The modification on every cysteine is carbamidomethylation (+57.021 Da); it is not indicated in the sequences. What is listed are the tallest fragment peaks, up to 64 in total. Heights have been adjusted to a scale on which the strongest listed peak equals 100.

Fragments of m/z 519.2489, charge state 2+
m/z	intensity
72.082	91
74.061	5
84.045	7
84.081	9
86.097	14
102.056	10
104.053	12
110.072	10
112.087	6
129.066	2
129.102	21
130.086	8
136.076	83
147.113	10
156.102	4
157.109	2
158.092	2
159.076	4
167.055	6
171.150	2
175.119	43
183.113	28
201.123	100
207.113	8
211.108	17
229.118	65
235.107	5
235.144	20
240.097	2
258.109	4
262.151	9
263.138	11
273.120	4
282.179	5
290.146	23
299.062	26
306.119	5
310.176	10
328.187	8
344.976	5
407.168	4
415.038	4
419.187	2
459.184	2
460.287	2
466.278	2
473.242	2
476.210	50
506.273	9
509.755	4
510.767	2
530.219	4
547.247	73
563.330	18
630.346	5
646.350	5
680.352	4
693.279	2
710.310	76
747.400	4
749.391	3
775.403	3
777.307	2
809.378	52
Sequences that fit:
- EVVYAGEDR (0.99)
Modifications: none
Monoisotopic mass: 1036.4825 Da
Matched intensity: 76%
Cleavages seen: 7 of 8
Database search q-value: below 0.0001
From protein: 2,3-bisphosphoglycerate-independent phosphoglycerate mutase (gpmI, Q1DCX8)
Taxon: Myxococcus xanthus
Observed mass: 1036.483 Da
Order not fixed by the main ion series: E1-V2
Identified fragments:
a2: 201.123
Imm-V: 72.082
Imm-Y: 136.076
y6: 710.310
y5: 547.247
b2: 229.118
y7: 809.378
y4: 476.210
y1: 175.119
y2: 290.146
int. VY-CO: 235.144
b2-H2O: 211.108
int. VY: 263.138
b3-H2O: 310.176
a1: 102.056
b3: 328.187
int. YA-CO: 207.113
Imm-E-H2O: 84.045
Imm-R-NH3: 112.087
int. YA: 235.107
y2-NH3: 273.120
y5-NH3: 530.219
int. AGE: 258.109
y4-NH3: 459.184
y1-NH3: 158.092
b4-H2O: 473.242
y1-H2O: 157.109
int. AG: 129.066
y3: 419.187
y6-NH3: 693.279
int. AGE-H2O: 240.097

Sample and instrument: The sample under study is from Myxococcus xanthus DK 1622. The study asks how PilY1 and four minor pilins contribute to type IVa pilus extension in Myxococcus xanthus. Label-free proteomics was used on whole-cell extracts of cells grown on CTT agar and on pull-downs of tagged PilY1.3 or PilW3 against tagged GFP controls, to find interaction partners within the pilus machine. Cells lysed in 2% SLS at 95 °C, reduced (TCEP), alkylated (iodoacetamide), acetone precipitated, trypsin digested, C18 desalted; nanoLC C18 120 min gradient on Q Exactive Plus, data-dependent MS/MS, label-free quantification (iBAQ). Experimental condition: strain: DK1622 derivative. The sample was digested using trypsin.